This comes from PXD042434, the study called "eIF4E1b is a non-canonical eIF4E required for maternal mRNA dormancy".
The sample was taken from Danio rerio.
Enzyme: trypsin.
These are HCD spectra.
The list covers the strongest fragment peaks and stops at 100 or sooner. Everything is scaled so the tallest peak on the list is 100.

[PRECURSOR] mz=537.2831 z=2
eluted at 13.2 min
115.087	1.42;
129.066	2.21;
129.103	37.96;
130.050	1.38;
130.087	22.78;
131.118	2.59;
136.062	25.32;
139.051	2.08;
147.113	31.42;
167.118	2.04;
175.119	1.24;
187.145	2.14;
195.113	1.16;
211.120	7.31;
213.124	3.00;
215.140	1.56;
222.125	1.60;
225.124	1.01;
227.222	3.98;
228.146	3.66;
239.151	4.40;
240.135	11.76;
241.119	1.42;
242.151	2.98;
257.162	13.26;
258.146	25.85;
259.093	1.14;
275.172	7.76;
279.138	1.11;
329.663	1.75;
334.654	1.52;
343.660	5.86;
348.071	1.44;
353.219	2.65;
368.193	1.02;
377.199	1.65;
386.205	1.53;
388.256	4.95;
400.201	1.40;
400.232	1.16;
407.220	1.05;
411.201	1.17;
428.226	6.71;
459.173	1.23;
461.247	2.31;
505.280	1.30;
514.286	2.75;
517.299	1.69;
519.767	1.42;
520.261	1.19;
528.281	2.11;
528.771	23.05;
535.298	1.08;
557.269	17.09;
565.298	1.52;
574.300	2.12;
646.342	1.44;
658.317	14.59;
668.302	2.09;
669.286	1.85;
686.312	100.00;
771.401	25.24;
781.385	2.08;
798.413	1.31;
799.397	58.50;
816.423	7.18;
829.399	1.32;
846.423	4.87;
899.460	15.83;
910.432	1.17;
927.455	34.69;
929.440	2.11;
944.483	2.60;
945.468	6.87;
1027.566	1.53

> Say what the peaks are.
147.11 (y1), 275.17 (y2), 388.26 (y3), 517.30 (y4), 646.34 (y5), 846.42 (y7), 228.15 (b2), 428.23 (b4), 557.27 (b5), 279.14 (b5²⁺), 686.31 (b6), 343.66 (b6²⁺), 799.40 (b7), 400.20 (b7²⁺), 927.46 (b8), 129.10 (y1-H2O), 130.09 (y1-NH3), 257.16 (y2-H2O), 258.15 (y2-NH3), 829.40 (y7-NH3), 211.12 (b2-NH3), 411.20 (b4-NH3), 668.30 (b6-H2O), 669.29 (b6-NH3), 334.65 (b6-H2O²⁺), 781.39 (b7-H2O), 910.43 (b8-NH3), 400.23 (a4), 658.32 (a6), 771.40 (a7), 899.46 (a8), 528.28 (p-H2O²⁺), 528.77 (p-NH3²⁺), 242.15 (internal LQ), 259.09 (internal EE), 459.17 (internal AEEE)

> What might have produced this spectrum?
1. ARAEEELQK (prob. 99%)

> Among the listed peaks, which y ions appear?
y1, y2, y3, y4, y5 and y7.

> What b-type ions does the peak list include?
b2, b4, b5, b6, b7 and b8.

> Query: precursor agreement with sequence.
That is an error of +0.3 ppm, since the calculated m/z is 537.2829.

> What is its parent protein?
Protein angel homolog 1 (angel1, A0A8M9Q6S3), residues 85 to 93.